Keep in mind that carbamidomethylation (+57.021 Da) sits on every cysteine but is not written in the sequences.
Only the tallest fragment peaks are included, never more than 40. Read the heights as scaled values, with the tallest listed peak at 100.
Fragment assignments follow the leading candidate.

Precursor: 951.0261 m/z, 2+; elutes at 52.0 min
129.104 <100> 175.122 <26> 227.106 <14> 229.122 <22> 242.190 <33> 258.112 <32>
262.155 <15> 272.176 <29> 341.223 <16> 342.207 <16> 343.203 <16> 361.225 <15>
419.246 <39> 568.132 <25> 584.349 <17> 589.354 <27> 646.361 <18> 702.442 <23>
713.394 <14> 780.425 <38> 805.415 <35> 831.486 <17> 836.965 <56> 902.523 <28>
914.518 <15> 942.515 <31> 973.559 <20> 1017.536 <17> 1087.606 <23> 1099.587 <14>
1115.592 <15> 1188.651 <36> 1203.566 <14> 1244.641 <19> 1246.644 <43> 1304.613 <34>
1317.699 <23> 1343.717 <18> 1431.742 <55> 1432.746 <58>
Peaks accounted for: 175.122 -> y1, 229.122 -> b2, 242.190 -> internal-IK, 272.176 -> y2, 342.207 -> b3, 419.246 -> y3, 584.349 -> b5, 589.354 -> y5, 702.442 -> y6, 713.394 -> b6, 780.425 -> y14++, 831.486 -> y7, 836.965 -> y15++, 902.523 -> y8, 942.515 -> precursor-NH3++, 973.559 -> y9, 1087.606 -> y10, 1188.651 -> y11, 1317.699 -> y12, 1431.742 -> y13
Sequences that fit: {"IDIKNETNAAELGIFPR": "confident, 99%"}
Precursor error: +16.9 ppm
Probable second peptide in the scan: LVQESVTQEEIADVVSR [z=2] - 262.155 -> y2, 341.223 -> b3, 361.225 -> y3, 646.361 -> y6, 1017.536 -> y9, 1246.644 -> y11, 1432.746 -> y13

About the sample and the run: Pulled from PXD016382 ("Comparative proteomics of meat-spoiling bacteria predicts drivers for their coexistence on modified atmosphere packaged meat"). Conditions of this sample: material: bacterial cells; medium: meat simulation medium; time: exponential growth phase. The proteins had been digested by trypsin. The measurements used Q Exactive HF-X as the mass spectrometer and HCD for fragmentation.